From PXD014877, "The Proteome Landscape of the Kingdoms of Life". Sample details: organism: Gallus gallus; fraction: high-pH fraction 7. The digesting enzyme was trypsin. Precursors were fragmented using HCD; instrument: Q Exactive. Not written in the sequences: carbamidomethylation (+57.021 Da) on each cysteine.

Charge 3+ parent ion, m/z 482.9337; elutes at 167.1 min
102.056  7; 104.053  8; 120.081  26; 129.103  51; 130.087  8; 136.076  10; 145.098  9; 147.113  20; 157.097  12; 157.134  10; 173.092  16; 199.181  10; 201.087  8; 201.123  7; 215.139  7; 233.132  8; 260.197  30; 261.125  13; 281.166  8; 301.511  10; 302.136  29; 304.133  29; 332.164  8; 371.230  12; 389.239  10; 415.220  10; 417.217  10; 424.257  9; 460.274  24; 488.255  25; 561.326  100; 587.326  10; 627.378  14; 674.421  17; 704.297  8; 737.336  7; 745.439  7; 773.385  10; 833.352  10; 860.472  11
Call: GVM(ox)LAVDAITAELK 99%
Mods: oxidation on M3 | Calculated mass: 1445.7800 Da | Error: -0.5 ppm | Matched intensity: 80% | Cleavages seen: 12 of 13 | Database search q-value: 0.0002 | Protein: 60 kDa heat shock protein, mitochondrial (HSPD1, Q5ZL72) | Species: Gallus gallus | Neutral mass: 1445.779 Da | Residues whose order the peaks leave open: G1-V2
Annotated peaks:
102.056  7 = Imm-E; 104.053  8 = Imm-M; 120.081  26 = n/a; 129.103  51 = a2; 130.087  8 = y1-NH3; 136.076  10 = n/a; 145.098  9 = internal-TA-CO; 147.113  20 = y1; 157.097  12 = b2; 157.134  10 = n/a; 173.092  16 = internal-TA; 199.181  10 = n/a; 201.087  8 = internal-AE; 201.123  7 = n/a; 215.139  7 = internal-IT; 233.132  8 = internal-M(ox)L-CO; 260.197  30 = y2; 261.125  13 = internal-M(ox)L; 281.166  8 = y5++; 301.511  10 = n/a; 302.136  29 = internal-TAE; 304.133  29 = b3; 332.164  8 = internal-M(ox)LA; 371.230  12 = y3-H2O; 389.239  10 = y3; 415.220  10 = internal-ITAE; 417.217  10 = b4; 424.257  9 = b5-CH4SO; 460.274  24 = y4; 488.255  25 = b5; 561.326  100 = y5; 587.326  10 = b6; 627.378  14 = n/a; 674.421  17 = n/a; 704.297  8 = n/a; 737.336  7 = n/a; 745.439  7 = y7; 773.385  10 = b8; 833.352  10 = n/a; 860.472  11 = y8